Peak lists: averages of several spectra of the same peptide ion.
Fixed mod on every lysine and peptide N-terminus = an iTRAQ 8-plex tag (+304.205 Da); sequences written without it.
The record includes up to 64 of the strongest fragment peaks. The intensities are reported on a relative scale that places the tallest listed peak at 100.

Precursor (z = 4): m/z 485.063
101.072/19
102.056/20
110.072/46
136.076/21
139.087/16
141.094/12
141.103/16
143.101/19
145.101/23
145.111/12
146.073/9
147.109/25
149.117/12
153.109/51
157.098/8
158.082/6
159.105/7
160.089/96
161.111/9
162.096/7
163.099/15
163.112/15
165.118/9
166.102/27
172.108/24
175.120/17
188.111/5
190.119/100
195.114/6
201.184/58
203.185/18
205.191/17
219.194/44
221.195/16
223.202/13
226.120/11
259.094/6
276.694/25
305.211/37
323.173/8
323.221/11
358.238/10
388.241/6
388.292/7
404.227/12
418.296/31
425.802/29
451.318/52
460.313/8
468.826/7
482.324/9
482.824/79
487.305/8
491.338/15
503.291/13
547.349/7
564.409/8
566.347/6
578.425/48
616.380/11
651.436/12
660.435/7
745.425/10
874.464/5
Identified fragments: y1 at 451.318, y2 at 564.409, y3 at 651.436, y6++ at 487.305, b1 at 418.296, b2++ at 425.802, b3++ at 482.824, Imm-Q at 101.072, intact tag at 305.211
Peptide call: LKNPPQSLK
How sure: secure
Modified residues: only the fixed ones | Theoretical neutral mass: 1936.2238 Da | Intensity explained: 21% | Bonds covered: 6 of 8 | Protein: Thiamine-binding periplasmic protein (thiB, P31550) | Taxon: Escherichia coli | Stretches of unproven order: P4-Q6

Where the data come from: Sampled organism(s): Escherichia coli. Dissociation method: HCD.